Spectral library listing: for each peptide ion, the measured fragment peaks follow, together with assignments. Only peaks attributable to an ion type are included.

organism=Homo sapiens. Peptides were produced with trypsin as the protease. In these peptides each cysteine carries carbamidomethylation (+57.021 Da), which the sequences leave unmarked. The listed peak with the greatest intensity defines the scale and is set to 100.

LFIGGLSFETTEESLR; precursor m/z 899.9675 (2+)
233.166	5 [a2+]
261.159	43 [b2+]
318.184	5 [internal FIG]
341.221	9 [internal IGGL]
374.240	21 [b3+]
375.203	13 [internal FIGG]
431.266	6 [b4+]
460.291	10 [a5+]
488.290	18 [b5+]
504.280	14 [y4+]
573.376	24 [a6+]
591.277	7 [y10-NH3++]
601.375	22 [b6+]
633.321	10 [y5+]
670.395	5 [b7-H2O+]
688.406	10 [b7+]
704.343	7 [y13-H2O++]
734.370	20 [y6+]
835.410	23 [y7+]
964.454	16 [y8+]
1111.519	39 [y9+]
1198.561	100 [y10+]
1311.651	20 [y11+]
1368.681	10 [y12+]
1425.691	59 [y13+]
1520.768	13 [y14-H2O+]
1538.777	73 [y14+]
1685.834	7 [y15+]
1798.927	55 [precursor+]
Match confidence: 99%